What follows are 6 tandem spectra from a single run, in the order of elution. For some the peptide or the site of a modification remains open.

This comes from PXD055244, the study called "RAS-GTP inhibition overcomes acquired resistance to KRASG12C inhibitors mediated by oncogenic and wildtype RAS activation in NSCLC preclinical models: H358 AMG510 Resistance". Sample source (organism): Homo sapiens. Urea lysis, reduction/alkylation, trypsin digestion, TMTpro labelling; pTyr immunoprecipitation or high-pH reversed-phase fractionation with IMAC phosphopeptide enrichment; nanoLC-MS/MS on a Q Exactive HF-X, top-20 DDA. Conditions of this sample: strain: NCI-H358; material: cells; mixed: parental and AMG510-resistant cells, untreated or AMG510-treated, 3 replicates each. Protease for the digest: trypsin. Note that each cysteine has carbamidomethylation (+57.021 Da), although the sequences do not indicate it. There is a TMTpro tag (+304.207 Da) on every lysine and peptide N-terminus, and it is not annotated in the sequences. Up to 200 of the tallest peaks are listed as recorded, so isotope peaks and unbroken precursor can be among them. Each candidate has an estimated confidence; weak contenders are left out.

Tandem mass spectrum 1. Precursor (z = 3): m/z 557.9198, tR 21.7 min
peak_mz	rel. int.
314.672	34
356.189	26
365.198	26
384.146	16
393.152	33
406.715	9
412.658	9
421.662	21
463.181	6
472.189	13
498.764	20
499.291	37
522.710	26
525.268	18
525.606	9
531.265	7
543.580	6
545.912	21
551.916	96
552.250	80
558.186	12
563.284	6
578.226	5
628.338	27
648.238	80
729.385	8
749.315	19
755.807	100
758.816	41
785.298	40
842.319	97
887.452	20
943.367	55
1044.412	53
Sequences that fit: {"GHETTGHTY(ph)ER": 0.99}
Observed mass: 1670.738 Da
Order not fixed by the main ion series: G1-H2, Y9-E10
Fragment matches: y_4 at 648.24 | y_5 at 785.30 | y_5++ at 393.15 | y_6 at 842.32 | y_6++ at 421.66 | y_7 at 943.37 | y_7++ at 472.19 | y_8 at 1044.41 | y_8++ at 522.71 | b_2 at 499.29 | b_3 at 628.34 | b_3++ at 314.67 | b_4 at 729.39 | b_4++ at 365.20 | b_6 at 887.45 | b_8++ at 563.28 | b_10++ at 749.32 | y_5-H2O++ at 384.15 | y_6-H2O++ at 412.66 | y_7-H2O++ at 463.18 | y_9-H2O++ at 578.23 | b_4-H2O++ at 356.19 | b_5-H2O++ at 406.72 | precursor-H2O+++ at 551.92 | precursor-H2O+++ M+1 at 552.25

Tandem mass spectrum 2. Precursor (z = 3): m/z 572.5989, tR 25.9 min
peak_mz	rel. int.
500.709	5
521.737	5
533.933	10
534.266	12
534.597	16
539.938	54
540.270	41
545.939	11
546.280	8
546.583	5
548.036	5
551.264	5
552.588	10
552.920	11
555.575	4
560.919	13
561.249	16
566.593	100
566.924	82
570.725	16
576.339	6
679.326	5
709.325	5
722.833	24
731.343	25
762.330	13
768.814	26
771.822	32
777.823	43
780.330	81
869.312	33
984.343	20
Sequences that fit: {"RDRDGY(ph)SYGSR": 0.55, "RDRDGYSY(ph)GSR": 0.25, "RDRDGYSYGS(ph)R": 0.05, "other": 0.15}
Observed mass: 1714.775 Da
Fragment matches (best match): y_7 at 869.31 | y_8 at 984.34 | y_9++ at 570.73 | b_2 at 576.34 | y_5-H2O at 551.26 | b_10-H2O++ at 762.33 | precursor-H3PO4+++ at 539.94 | precursor-H2O+++ at 566.59 | precursor-H3PO4+++ M+1 at 540.27 | precursor-H2O+++ M+1 at 566.92

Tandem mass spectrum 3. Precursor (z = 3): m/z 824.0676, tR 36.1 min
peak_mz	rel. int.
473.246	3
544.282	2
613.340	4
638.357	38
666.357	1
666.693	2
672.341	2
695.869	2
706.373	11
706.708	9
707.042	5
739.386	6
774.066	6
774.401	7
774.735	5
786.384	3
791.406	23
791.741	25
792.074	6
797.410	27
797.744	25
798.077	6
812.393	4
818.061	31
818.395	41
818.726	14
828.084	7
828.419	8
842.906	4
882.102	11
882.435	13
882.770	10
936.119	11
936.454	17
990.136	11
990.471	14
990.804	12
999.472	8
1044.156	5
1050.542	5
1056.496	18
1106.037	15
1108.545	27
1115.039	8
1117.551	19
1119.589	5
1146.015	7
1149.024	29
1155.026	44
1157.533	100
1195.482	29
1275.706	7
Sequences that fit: {"SQTY(ph)ESDGKNQANPSR": 0.98}
Observed mass: 2469.181 Da
Order not fixed by the main ion series: S1-E5, G8-K9, P14-R16
Fragment matches: y_4 at 473.25 | y_5 at 544.28 | y_6 at 672.34 | y_7 at 786.38 | y_9 at 1275.71 | y_9++ at 638.36 | y_10++ at 695.87 | y_11++ at 739.39 | b_7 at 1195.48 | b_9++ at 842.91 | b_12++ at 999.47 | b_13++ at 1056.50 | precursor-H3PO4+++ at 791.41 | precursor-H2O+++ at 818.06 | precursor-H3PO4+++ M+1 at 791.74 | precursor-H3PO4+++ M+2 at 792.07 | precursor-H2O+++ M+1 at 818.40 | precursor-H2O+++ M+2 at 818.73

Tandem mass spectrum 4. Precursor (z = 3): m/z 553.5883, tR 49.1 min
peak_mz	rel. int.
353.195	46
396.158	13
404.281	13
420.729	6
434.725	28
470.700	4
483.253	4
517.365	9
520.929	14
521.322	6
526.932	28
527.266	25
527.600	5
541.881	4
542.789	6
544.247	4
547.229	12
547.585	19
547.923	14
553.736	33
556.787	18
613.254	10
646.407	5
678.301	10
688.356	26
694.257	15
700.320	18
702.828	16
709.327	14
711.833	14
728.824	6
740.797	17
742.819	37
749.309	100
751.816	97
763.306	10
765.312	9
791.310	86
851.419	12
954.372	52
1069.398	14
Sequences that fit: {"ERDYPFY(ph)ER": 0.99}
Observed mass: 1657.743 Da
Order not fixed by the main ion series: none
Fragment matches: y_4 at 694.26 | y_5 at 791.31 | y_5++ at 396.16 | y_6 at 954.37 | y_7 at 1069.40 | y_8++ at 613.25 | b_3++ at 353.20 | b_4++ at 434.73 | b_5++ at 483.25 | b_6++ at 556.79 | b_7++ at 678.30 | b_8++ at 742.82 | b_3-NH3 at 688.36 | b_4-NH3 at 851.42 | precursor-H3PO4+++ at 520.93 | precursor-H2O+++ at 547.59 | precursor-H2O+++ M+1 at 547.92

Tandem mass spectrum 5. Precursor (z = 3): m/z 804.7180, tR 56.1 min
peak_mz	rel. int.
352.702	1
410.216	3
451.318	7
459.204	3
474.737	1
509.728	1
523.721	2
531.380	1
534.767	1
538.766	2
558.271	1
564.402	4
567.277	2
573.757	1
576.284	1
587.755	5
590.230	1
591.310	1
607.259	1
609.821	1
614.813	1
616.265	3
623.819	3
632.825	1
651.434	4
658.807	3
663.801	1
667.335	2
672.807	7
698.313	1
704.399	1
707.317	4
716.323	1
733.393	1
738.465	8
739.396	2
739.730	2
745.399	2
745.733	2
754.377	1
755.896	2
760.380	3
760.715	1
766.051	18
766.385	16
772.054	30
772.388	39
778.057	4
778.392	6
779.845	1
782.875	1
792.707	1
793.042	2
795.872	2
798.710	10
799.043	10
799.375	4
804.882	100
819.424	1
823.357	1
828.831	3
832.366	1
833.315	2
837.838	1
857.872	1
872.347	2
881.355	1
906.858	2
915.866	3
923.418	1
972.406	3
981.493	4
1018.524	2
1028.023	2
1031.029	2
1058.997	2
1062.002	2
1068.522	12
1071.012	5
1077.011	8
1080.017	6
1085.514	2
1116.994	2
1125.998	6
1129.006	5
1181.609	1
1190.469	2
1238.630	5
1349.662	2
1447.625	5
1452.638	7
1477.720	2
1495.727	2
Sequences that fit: {"RS(ph)SSDEQGLSY(ph)SSLK": 0.40, "RSS(ph)SDEQGLSY(ph)SSLK": 0.40, "RSSS(ph)DEQGLSY(ph)SSLK": 0.20}
Observed mass: 2411.132 Da
Fragment matches (best match): y_1 at 451.32 | y_2 at 564.40 | y_3 at 651.43 | y_4 at 738.47 | y_5 at 981.49 | y_6 at 1068.52 | y_6++ at 534.77 | y_7 at 1181.61 | y_7++ at 591.31 | y_8 at 1238.63 | y_10 at 1495.73 | b_5++ at 459.20 | b_6++ at 523.72 | b_7++ at 587.76 | b_8++ at 616.27 | b_9++ at 672.81 | b_10++ at 716.32 | b_11++ at 837.84 | b_12++ at 881.36 | y_9-NH3 at 1349.66 | y_10-H2O at 1477.72 | b_3-NH3 at 698.31 | b_4-H3PO4 at 704.40 | b_4-H3PO4++ at 352.70 | b_5-H3PO4 at 819.42 | b_5-H3PO4++ at 410.22 | b_6-H3PO4++ at 474.74 | b_7-H3PO4++ at 538.77 | b_8-H3PO4++ at 567.28 | b_8-H2O++ at 607.26 | b_9-H3PO4++ at 623.82 | b_9-H2O++ at 663.80 | b_10-H3PO4++ at 667.34 | b_10-H2O++ at 707.32 | b_11-H2O++ at 828.83 | b_12-H3PO4++ at 832.37 | b_12-H2O++ at 872.35 | b_13-H2O++ at 915.87 | b_14-H2O++ at 972.41 | precursor-H3PO4+++ at 772.05 | precursor-H2O+++ at 798.71 | precursor-H3PO4+++ M+1 at 772.39 | precursor-H2O+++ M+1 at 799.04 | precursor-H2O+++ M+2 at 799.38

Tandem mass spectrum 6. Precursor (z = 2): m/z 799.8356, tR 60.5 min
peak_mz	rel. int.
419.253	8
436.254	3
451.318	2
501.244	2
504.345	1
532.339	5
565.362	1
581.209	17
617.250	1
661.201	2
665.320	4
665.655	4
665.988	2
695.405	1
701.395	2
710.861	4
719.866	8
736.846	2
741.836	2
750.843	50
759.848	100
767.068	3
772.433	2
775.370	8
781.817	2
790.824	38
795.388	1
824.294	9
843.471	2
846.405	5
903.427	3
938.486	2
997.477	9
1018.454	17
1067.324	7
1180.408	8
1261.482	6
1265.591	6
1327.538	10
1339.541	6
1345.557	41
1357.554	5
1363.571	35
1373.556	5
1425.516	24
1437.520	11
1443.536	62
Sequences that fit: {"NLY(ph)AGDY(ph)YR": 0.95}
Observed mass: 1597.657 Da
Order not fixed by the main ion series: Y8-R9
Fragment matches: y_3 at 581.21 | y_6 at 824.29 | y_7 at 1067.32 | y_8 at 1180.41 | b_1 at 419.25 | b_2 at 532.34 | b_3 at 775.37 | b_4 at 846.41 | b_5 at 903.43 | b_6 at 1018.45 | b_7 at 1261.48 | a_2 at 504.35 | precursor-H3PO4++ at 750.84 | precursor-H2O++ at 790.82